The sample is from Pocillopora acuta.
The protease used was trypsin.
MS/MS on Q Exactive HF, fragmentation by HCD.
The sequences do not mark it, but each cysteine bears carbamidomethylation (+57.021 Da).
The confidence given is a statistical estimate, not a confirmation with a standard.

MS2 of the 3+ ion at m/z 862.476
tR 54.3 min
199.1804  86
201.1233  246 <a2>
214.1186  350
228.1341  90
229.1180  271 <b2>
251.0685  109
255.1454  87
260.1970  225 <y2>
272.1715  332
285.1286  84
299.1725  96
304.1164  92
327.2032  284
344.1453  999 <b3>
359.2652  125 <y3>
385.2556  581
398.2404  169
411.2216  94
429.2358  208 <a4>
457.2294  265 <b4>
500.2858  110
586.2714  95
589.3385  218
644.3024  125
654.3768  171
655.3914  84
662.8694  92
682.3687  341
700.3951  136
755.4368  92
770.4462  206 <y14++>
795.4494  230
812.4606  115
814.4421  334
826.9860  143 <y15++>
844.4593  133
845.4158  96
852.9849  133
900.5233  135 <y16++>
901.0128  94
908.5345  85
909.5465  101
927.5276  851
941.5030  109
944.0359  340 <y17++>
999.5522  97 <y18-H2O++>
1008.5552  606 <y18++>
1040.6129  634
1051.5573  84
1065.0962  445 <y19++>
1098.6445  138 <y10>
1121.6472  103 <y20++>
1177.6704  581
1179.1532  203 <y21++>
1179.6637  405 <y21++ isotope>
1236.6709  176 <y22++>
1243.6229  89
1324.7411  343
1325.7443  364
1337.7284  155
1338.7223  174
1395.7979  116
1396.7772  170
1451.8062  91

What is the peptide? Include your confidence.
IDDLLESFIGIRDPDLAETLVLK
ID confidence: 0.99
Alternative assignments: none in contention

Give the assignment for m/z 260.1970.
Ion: y2. m/z: 260.1970. Corresponds to the last 2 residues (LK), charge 1+.

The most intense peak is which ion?
Identity of m/z 344.1453: b3 - the first 3 residues (IDD), charge 1+.

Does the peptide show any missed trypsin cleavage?
Total missed: 1 (after R12).

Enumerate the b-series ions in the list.
b2, b3 and b4.